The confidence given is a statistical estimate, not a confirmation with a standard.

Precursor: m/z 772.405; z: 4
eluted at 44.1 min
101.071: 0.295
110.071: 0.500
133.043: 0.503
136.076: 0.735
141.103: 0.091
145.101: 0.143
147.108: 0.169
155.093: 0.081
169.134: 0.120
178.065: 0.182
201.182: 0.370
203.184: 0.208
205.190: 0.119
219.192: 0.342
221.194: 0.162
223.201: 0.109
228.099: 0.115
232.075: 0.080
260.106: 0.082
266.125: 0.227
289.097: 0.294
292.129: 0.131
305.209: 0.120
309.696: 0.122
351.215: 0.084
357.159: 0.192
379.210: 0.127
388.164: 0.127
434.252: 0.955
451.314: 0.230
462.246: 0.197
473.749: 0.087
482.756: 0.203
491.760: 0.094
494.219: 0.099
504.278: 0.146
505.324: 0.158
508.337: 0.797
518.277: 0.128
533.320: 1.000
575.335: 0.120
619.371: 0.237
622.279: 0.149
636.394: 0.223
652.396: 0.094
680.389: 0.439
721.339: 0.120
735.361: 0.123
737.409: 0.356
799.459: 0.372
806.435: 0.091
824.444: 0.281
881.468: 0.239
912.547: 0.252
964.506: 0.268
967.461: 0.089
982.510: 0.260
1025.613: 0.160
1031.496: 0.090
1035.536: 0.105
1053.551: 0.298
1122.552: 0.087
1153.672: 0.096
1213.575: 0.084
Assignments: [(101.07, "imm. Q"), (110.07, "imm. H"), (133.04, "imm. C(cam)"), (136.08, "imm. Y"), (232.08, "internal AC[+57.0215]"), (260.11, "internal VC[+57.0215]"), (266.13, "internal HQ"), (289.10, "internal C[+57.0215]Q"), (292.13, "internal YQ"), (305.21, "cleaved tag"), (357.16, "internal VC[+57.0215]P"), (379.21, "internal HQI"), (388.16, "internal C[+57.0215]QV"), (434.25, "b1"), (451.31, "y1"), (462.25, "internal PVHQ"), (494.22, "internal C[+57.0215]PVH"), (505.32, "a2"), (508.34, "y2"), (533.32, "b2"), (619.37, "y3-NH3"), (636.39, "y3"), (652.40, "a3"), (680.39, "b3"), (737.41, "b4"), (799.46, "y4"), (806.44, "b5-H2O"), (824.44, "b5"), (881.47, "b6"), (912.55, "y5"), (964.51, "b7-H2O"), (967.46, "b15²⁺"), (982.51, "b7"), (1025.61, "y6"), (1031.50, "b16²⁺"), (1035.54, "b8-H2O"), (1053.55, "b8"), (1153.67, "y7"), (1213.58, "b9")]
Candidates:
1) [+304.2054]-EVFGSGTAC[+57.0215]QVC[+57.0215]PVHQILYQGK[+304.2054]: 0.99
Mods: an iTRAQ 8-plex tag on the N-terminus, carbamidomethylation on C9, carbamidomethylation on C12 and an iTRAQ 8-plex tag on K22
Elemental formula: C122[13C]14H216N36[15N]2O39S2
Calculated mass: 3085.5939 Da
Bond coverage: 16 of 21
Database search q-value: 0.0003
Protein: Branched-chain-amino-acid aminotransferase (BCAT2, A0A452DW49)
Taxon: Capra hircus
Neutral mass: 3085.591 Da

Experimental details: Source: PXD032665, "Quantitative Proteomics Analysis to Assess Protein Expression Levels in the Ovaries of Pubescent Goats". Sample source (organism): Capra hircus. Sample details: strain: Anhui white goat; material: ovary; itraq mix: prepubertal and pubertal ovaries. Proteolysis was carried out with trypsin. Instrument: Q Exactive HF.